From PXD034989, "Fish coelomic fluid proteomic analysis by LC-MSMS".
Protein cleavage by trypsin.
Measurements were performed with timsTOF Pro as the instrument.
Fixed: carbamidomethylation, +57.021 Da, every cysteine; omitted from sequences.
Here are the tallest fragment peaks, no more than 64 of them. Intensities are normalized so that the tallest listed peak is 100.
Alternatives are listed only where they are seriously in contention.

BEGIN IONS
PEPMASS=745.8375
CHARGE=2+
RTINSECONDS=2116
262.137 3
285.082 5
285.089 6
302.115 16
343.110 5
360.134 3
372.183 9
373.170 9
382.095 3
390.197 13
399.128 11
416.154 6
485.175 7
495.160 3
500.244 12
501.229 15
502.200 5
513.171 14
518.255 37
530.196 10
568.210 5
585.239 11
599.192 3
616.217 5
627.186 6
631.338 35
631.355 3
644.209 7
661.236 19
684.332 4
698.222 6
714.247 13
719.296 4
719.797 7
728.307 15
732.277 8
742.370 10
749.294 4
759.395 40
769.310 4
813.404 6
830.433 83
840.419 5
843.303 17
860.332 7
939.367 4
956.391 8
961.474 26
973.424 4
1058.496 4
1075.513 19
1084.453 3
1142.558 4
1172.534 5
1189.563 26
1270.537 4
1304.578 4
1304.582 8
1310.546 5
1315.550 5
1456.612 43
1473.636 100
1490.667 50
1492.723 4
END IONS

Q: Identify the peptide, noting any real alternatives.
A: WDNNMAQIQQDK
P(correct): 0.99

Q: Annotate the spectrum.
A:
- 262.137: y2
- 302.115: b2
- 360.134: internal NNM
- 372.183: y3-H2O
- 373.170: y3-NH3
- 390.197: y3
- 399.128: b3-NH3
- 416.154: b3
- 500.244: y4-H2O
- 501.229: y4-NH3
- 502.200: a4
- 513.171: b4-NH3
- 518.255: y4
- 530.196: b4
- 631.338: y5
- 644.209: b5-NH3
- 661.236: b5
- 732.277: b6
- 742.370: y6-NH3
- 759.395: y6
- 813.404: y7-NH3
- 830.433: y7
- 843.303: b7-NH3
- 860.332: b7
- 956.391: b8-NH3
- 961.474: y8
- 973.424: b8
- 1058.496: y9-NH3
- 1075.513: y9
- 1084.453: b9-NH3
- 1172.534: y10-NH3
- 1189.563: y10
- 1304.582: y11
- 1490.667: precursor

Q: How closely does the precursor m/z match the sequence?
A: Calculation gives m/z 745.8383, hence an error of -1.0 ppm.

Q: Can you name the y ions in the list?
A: y2, y3, y4, y5, y6, y7, y8, y9, y10 and y11.